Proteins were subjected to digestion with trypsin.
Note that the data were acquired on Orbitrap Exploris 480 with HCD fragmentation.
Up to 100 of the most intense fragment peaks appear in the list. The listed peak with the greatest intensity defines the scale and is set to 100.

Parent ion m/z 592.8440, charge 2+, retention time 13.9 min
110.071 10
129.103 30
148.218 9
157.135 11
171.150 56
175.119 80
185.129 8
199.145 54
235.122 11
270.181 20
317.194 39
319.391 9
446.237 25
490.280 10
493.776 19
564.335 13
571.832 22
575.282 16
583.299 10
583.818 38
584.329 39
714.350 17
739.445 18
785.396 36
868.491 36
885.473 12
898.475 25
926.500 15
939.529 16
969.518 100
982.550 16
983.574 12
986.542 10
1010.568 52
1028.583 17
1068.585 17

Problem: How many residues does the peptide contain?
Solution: 11 residues long.

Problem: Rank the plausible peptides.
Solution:
* VVALAREEAAR | 99%

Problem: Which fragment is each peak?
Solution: 157.14 -> int(AL-CO) | 171.15 -> a2 | 175.12 -> y1 | 185.13 -> int(AL) | 199.15 -> b2 | 270.18 -> b3 | 317.19 -> y3 | 446.24 -> y4 | 493.78 -> y9++ | 575.28 -> y5 | 584.33 -> precursor-NH3++ | 714.35 -> y6-NH3 | 739.45 -> b7 | 785.40 -> y7-NH3 | 868.49 -> b8 | 898.48 -> y8-NH3 | 939.53 -> b9 | 969.52 -> y9-NH3 | 986.54 -> y9 | 1010.57 -> b10 | 1068.59 -> y10-NH3

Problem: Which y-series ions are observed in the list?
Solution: y1, y3, y4, y5 and y9.

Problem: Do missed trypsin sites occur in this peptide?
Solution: 1, C-terminal to R6.

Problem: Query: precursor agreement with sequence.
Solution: The error is +5.2 ppm, given a calculated m/z of 592.8409.